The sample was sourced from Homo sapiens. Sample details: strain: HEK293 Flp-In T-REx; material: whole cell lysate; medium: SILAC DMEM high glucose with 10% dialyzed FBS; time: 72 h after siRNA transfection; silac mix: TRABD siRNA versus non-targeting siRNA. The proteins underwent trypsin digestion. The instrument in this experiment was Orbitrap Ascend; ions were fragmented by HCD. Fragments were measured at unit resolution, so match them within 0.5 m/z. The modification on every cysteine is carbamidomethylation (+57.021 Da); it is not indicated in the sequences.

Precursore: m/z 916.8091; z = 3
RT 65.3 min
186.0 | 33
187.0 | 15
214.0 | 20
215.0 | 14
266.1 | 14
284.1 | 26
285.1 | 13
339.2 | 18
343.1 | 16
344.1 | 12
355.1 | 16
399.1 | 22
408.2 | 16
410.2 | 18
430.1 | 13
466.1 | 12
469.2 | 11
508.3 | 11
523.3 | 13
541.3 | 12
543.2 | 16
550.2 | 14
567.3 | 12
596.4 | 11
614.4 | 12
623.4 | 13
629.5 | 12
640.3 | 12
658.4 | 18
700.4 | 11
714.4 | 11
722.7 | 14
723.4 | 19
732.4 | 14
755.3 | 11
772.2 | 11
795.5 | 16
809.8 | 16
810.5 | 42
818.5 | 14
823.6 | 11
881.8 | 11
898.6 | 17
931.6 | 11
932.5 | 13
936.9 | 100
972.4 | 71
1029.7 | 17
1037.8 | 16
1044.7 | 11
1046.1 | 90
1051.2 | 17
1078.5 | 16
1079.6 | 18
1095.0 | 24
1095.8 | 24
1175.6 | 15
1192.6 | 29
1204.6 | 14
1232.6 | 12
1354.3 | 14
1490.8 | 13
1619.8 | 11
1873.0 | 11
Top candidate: LGNNCVFAPADVTSEK(+8.01)DVQTALALAK(+8.01) (0.99)
Mods: a heavy SILAC label on K16 and a heavy SILAC label on K26 | Formula: C106[13C]12H194N28[15N]4O40S | Precursor error: -2.9 ppm | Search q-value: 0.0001 | Protein's organism: Homo sapiens | Observed mass: 2747.405 Da
Fragment annotation: y3 (339.2), b4 (399.1), y4 (410.2), y5 (523.3), b6-H2O (640.3), b6 (658.4), y15^2+ (795.5), y8 (823.6), y18^2+ (936.9), y19^2+ (972.4), y10 or y20-NH3^2+ (1037.8), y20^2+ (1046.1), y21^2+ (1095.8), y22^2+ (1175.6), y23^2+ (1232.6), y14 (1490.8), y18 (1873.0)